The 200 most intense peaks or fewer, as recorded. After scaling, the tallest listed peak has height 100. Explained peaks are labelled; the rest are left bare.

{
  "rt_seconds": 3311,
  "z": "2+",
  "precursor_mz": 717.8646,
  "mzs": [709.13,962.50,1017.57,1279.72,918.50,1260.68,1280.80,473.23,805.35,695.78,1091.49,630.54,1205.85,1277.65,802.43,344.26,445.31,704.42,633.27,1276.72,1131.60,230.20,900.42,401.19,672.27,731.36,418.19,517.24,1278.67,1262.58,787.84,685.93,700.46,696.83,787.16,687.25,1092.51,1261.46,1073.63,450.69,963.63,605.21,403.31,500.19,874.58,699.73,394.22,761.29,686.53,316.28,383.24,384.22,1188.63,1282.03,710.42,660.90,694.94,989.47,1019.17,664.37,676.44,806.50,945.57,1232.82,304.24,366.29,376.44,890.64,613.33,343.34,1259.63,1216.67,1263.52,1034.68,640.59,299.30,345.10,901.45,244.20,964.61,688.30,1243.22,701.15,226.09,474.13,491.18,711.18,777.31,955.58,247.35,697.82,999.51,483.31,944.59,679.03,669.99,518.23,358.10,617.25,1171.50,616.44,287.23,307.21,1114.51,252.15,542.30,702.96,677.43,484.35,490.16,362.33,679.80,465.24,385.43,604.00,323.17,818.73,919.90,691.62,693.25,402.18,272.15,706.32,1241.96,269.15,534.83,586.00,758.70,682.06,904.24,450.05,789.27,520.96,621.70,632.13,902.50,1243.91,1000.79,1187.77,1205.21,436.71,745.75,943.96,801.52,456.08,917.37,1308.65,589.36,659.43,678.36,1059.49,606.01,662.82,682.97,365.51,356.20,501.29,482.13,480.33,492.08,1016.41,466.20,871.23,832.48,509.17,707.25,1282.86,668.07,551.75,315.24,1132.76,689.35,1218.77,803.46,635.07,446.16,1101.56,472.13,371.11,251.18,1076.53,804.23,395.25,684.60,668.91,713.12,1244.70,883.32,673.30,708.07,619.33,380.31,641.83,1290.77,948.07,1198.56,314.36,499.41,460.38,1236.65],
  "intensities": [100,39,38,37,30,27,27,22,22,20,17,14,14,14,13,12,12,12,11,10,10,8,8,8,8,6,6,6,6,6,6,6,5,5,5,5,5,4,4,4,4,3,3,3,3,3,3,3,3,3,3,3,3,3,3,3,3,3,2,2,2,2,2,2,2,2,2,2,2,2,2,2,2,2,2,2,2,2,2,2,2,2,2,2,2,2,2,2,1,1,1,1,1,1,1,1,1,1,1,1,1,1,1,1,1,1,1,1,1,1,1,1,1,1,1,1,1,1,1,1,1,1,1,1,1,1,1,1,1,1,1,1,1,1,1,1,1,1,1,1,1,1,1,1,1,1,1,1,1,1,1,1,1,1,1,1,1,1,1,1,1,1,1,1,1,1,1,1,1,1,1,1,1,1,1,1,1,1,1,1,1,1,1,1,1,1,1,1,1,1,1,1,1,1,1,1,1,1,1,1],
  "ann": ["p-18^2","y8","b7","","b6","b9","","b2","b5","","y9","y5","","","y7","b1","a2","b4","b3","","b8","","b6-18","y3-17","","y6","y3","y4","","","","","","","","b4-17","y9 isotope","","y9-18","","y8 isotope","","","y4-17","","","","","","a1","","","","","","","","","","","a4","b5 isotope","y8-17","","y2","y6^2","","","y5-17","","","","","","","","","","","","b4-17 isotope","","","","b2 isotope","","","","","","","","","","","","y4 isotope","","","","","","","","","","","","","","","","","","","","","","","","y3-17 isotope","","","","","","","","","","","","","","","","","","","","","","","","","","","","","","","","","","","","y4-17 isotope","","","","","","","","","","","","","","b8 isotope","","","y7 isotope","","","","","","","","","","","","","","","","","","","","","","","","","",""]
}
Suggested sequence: (tmt)-NEC(cam)ATLVNER
Assignment confidence: confident
Alternative assignments: -
Modified residues: a TMT 6/10/11-plex tag on the N-terminus and carbamidomethylation on C3; Formula: C55[13C]4H100N17[15N]O21S; Calculated monoisotopic mass: 1433.7136 Da; Precursor error: +0.8 ppm; Explained intensity: 56%; Protein: Cullin-associated NEDD8-dissociated protein 1 (PAPYR_1660, A0ABQ8UUC3); Protein positions: 768-777; Cleavage: one end was not made by the enzyme; Order not fixed by the main ion series: none

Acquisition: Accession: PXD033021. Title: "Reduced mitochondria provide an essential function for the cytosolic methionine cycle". The sample was prepared from Paratrimastix pyriformis. Differential centrifugation fractions (9 pellets plus cytosol); SP3 trypsin digestion; TMT10plex labelling; pooled and high-pH reversed-phase fractionated into 8 fractions; nanoLC on 50 cm EASY-Spray column, Orbitrap Fusion SPS-MS3. enzyme=trypsin. MS/MS on Orbitrap Fusion, fragmentation by CID. Fragment masses are of low resolution, good to about 0.5 m/z.